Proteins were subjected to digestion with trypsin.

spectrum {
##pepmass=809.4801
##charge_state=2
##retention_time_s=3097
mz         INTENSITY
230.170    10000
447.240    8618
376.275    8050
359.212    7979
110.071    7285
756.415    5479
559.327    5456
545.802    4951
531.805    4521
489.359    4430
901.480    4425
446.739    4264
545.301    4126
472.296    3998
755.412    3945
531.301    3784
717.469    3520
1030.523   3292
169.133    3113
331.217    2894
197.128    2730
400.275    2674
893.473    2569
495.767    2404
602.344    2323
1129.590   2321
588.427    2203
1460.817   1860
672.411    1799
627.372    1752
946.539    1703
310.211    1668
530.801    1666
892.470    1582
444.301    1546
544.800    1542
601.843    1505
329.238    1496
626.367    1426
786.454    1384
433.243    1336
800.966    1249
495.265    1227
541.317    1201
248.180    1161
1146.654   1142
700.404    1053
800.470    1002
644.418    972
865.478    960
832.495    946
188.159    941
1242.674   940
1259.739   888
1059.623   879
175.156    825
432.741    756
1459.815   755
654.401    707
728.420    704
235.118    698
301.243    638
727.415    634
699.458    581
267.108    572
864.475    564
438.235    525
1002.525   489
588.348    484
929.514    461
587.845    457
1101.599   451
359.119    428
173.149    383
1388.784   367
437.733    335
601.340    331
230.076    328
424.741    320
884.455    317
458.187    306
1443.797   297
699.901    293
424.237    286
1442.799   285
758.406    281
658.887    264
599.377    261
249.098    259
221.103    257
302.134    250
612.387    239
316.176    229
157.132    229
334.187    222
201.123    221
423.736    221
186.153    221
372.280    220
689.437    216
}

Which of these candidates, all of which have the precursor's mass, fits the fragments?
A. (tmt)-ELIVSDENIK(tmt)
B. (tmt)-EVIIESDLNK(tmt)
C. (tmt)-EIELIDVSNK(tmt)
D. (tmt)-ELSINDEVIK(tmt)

D; (tmt)-ELSINDEVIK(tmt). Ion types: b and y; matched: 9 for A, 4 for B, 7 for C and 18 for D.

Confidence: 99%
Fragment matches:
intact tag	230.170
a(1)	331.217
internal NDE	359.119
b(1)	359.212
y(1)	376.275
a(2)	444.301
internal NDEV	458.187
b(2)	472.296
y(2)	489.359
b(3)-H2O	541.317
b(3)	559.327
y(3)	588.427
a(4)	644.418
b(4)-H2O	654.401
b(4)	672.411
y(4)-H2O	699.458
y(4)	717.469
b(5)	786.454
precursor-H2O++	800.470
precursor-NH3++	800.966
y(5)	832.495
b(6)-NH3	884.455
b(6)	901.480
y(6)-NH3	929.514
y(6)	946.539
a(7)	1002.525
b(7)	1030.523
y(7)	1059.623
a(8)	1101.599
b(8)	1129.590
y(8)	1146.654
b(9)	1242.674
y(9)	1259.739